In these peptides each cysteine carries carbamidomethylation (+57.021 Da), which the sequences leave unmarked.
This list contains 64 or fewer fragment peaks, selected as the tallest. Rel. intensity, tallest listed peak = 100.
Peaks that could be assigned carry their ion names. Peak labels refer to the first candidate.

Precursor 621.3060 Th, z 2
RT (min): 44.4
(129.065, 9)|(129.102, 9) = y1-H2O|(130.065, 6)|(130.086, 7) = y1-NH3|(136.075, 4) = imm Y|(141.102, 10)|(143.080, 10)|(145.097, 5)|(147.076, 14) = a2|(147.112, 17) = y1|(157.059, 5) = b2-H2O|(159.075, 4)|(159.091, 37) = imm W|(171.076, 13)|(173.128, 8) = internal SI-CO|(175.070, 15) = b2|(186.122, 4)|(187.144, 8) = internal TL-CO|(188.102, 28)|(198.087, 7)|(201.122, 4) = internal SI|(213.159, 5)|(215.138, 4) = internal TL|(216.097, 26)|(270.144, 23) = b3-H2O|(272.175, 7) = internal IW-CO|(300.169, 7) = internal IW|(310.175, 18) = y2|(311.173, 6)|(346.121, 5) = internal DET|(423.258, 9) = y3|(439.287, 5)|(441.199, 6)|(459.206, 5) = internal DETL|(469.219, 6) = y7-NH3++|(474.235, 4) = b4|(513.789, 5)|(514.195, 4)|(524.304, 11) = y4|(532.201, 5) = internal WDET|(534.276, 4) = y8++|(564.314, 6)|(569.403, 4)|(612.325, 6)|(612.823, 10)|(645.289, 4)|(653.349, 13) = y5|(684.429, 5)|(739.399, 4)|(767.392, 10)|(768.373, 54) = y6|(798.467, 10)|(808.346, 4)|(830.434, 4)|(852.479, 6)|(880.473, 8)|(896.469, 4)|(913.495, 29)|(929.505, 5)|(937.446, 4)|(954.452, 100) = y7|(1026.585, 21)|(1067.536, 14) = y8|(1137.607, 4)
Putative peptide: SSIWDETLYK [99%]
Modifications: none
Monoisotopic mass: 1240.5976 Da
Precursor mass error: -0.1 ppm
Matched intensity: 58%
Backbone bonds with an ion: 8 of 9
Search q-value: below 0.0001
From protein: GTP-binding protein (raga-1, Q22743)
Protein positions: 170-179
Protein's organism: Caenorhabditis elegans
Neutral mass: 1240.597 Da

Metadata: Species of origin: Caenorhabditis elegans. Immunoprecipitation-mass spectrometry was used to identify protein components of PGL granules in heat-stressed Caenorhabditis elegans embryos. GFP::PGL-3 was pulled down with GFP-Trap beads from extracts of embryos grown at 26 °C and compared with a GFP-only control pull-down. The sample: material: embryos; treatment: heat stress (26 °C); extract: GFP-Trap immunoprecipitation. Protein digestion was performed with trypsin. Spectra from Orbitrap Exploris 480, fragmentation method HCD.